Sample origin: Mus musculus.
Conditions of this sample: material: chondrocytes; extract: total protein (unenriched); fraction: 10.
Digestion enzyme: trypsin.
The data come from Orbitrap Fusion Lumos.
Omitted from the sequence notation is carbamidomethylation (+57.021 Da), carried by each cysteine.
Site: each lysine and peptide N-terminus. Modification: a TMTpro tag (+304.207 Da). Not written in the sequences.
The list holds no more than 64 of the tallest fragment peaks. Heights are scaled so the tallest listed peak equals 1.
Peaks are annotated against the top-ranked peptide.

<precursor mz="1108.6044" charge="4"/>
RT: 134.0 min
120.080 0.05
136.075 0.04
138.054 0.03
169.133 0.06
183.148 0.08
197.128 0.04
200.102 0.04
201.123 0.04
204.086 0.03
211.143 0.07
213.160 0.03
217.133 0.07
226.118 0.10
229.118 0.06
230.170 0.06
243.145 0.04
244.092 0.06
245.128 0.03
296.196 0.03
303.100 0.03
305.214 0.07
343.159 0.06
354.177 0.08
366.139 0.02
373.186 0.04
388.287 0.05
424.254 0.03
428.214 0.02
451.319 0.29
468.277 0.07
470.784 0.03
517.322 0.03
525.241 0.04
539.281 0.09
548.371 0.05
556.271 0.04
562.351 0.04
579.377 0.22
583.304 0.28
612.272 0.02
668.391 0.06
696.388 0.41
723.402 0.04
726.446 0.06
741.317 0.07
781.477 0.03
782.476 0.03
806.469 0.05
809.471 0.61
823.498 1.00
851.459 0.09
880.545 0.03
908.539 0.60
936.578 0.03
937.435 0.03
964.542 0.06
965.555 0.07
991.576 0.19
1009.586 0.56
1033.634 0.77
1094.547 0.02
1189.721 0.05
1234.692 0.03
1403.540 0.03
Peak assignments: 451.319: y1; 579.377: y2; 726.446: y3; 823.498: y4; 936.578: y5; 1033.634: y6; 517.322: y6²⁺; 1189.721: y8; 468.277: b1; 583.304: b2; 696.388: b3; 809.471: b4; 908.539: b5; 1009.586: b6; 1234.692: b8; 562.351: y2-NH3; 806.469: y4-NH3; 991.576: b6-H2O; 668.391: a3; 781.477: a4; 880.545: a5; 169.133: internal PV-CO; 183.148: internal PL-CO; 197.128: internal PV; 200.102: internal AQ; 201.123: internal VT; 211.143: internal PL; 213.160: internal LV; 217.133: internal PF-CO; 226.118: internal PQ; 229.118: internal DL; 244.092: internal QD; 245.128: internal PF; 296.196: internal PVV; 343.159: internal VQD; 354.177: internal PQQ; 373.186: internal PFQ; 424.254: internal PVVQ; 428.214: internal QDLA; 525.241: internal PQQGN; 539.281: internal PVVQD; 612.272: internal PQQGNS; 120.080: imm(F); 136.075: imm(Y); 305.214: cleaved tag
Ranked matches: {"YDLLVTPQQGNSEPVVQDLAQLVEEATGVPLPFQK": "high, 90%"}
Modifications: only the fixed ones; Formula: C188[13C]14H322N44[15N]4O62; Calculated monoisotopic mass: 4430.3870 Da; Precursor mass error: +0.3 ppm; Cleavages seen: 14 of 34; Species: Mus musculus; Neutral mass: 4430.388 Da; Residues whose order the peaks leave open: P7-Q8, Q9-T27, G28-V29